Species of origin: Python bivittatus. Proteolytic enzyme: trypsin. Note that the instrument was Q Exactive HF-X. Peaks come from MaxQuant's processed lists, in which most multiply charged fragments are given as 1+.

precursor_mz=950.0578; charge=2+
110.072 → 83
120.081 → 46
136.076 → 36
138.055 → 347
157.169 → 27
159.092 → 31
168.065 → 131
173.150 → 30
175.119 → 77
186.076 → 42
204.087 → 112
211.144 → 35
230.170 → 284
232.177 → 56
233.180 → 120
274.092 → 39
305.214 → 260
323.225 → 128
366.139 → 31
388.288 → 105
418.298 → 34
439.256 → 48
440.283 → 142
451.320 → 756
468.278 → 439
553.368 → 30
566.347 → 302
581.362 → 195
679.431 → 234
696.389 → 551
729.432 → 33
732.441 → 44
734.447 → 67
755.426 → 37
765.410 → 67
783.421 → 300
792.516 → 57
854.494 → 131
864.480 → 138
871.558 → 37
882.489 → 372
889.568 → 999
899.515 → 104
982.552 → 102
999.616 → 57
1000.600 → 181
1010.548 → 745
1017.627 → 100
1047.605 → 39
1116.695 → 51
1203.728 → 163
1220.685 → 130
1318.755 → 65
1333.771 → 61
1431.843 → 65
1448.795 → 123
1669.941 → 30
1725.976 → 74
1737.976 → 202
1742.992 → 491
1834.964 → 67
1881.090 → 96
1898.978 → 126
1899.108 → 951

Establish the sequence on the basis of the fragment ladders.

Since the precursor at m/z 950.0578 has charge 2+, its neutral mass is 1898.101 Da.

From a start of water plus a proton (19.018), the y ions read from the C-terminal end:
y1 451.320: +432.302 = K(+304.21)
y2 566.347: +115.027 = D
y3 679.431: +113.084 = L/I
y4 792.516: +113.085 = L/I
y5 889.568: +97.052 = P
y6 1017.627: +128.059 = Q
y7 1116.695: +99.068 = V
y8 1203.728: +87.033 = S
y9 1318.755: +115.027 = D
y10 1431.843: +113.088 = L/I
Difference between MH+ and the last y ion: 467.27 = Y with the terminal +304.21

Stepping through the b ions from the N-terminus, beginning from a proton (1.007):
b1 468.278: +467.271 = Y with the terminal +304.21
b2 581.362: +113.084 = L/I
b3 696.389: +115.027 = D
b4 783.421: +87.032 = S
b5 882.489: +99.068 = V
b6 1010.548: +128.059 = Q
b8 1220.685: +210.137 = a mass that would fit L/I + P
b9 1333.771: +113.086 = L/I
b10 1448.795: +115.024 = D
The gap from the last b ion to the whole peptide (MH+, less water) is 432.30, which corresponds to K(+304.21)

With a calculated mass of 1898.101 Da, [+304.2071]-YLDSVQPLLDK[+304.2071] is the matched peptide. The ladders do not distinguish L from I.

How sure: 0.99
Interpreted peaks: y5+ (889.568), parent+ (1899.108), y1+ (451.320), b6+ (1010.548), b3+ (696.389), b1+ (468.278), b5+ (882.489), y2+ (566.347), b4+ (783.421), intact tag (305.214), y3+ (679.431), b2+ (581.362), y6-NH3+ (1000.600), y8+ (1203.728), a1+ (440.283), b5-H2O+ (864.480), a5+ (854.494), b8+ (1220.685), b10+ (1448.795), a6+ (982.552), y6+ (1017.627), b4-H2O+ (765.410), y10+ (1431.843), y9+ (1318.755), b9+ (1333.771), y6-H2O+ (999.616), y4+ (792.516), y7+ (1116.695), int(PLLD) (439.256), a4+ (755.426), y5-H2O+ (871.558), immonium Y (136.076), int(PL) (211.144), a2+ (553.368)